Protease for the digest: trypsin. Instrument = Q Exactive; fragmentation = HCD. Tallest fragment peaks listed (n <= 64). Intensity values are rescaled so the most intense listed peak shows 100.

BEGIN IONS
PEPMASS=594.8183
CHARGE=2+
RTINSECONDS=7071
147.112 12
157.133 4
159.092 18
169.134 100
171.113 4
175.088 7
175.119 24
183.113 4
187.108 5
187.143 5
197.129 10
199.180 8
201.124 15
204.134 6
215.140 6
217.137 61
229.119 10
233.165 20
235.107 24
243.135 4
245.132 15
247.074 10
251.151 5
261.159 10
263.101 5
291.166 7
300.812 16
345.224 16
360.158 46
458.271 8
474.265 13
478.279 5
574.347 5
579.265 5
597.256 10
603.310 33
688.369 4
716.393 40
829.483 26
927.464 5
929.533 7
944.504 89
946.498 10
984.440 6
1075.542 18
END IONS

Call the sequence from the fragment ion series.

The 2+ precursor ion, m/z 594.8183, has neutral mass 1187.622 Da.

Take water plus a proton (19.018) as the start and read the y series from the C-terminus:
y1 175.119: +156.101 = R
y3 345.224: +170.105 = a gap that may be A + V, or G + L/I (this step gives no order)
y4 474.265: +129.041 = E
y5 603.310: +129.045 = E
y6 716.393: +113.083 = L/I
y7 829.483: +113.090 = L/I
y8 944.504: +115.021 = D
y9 1075.542: +131.038 = M
Remaining mass between the last y ion and MH+: 113.09 = L/I

b series, reading in from the N-terminus, initial value a proton (1.007):
b2 245.132: +244.125 = a gap that may be F + P, or L/I + M (this step gives no order)
b3 360.158: +115.026 = D

Combined: LMDLLEE<170.105>R. These steps give only the mass of each gap. L stands for leucine or isoleucine, which have the same mass.

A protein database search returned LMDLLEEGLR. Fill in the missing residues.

The gap of 170.105 is GL, calculated 170.106.
Its calculated mass is 1187.622 Da, and the precursor gives 1187.622.

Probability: 99%
Fragment assignments:
y8: 944.504
a2: 217.137
b3: 360.158
y6: 716.393
y5: 603.310
y7: 829.483
y1: 175.119
y9: 1075.542
y3: 345.224
b2: 245.132
int DL-CO: 201.124
y4: 474.265
int MD: 247.074
int DL: 229.119
int LE-CO: 215.140
int LE: 243.135
int GL: 171.113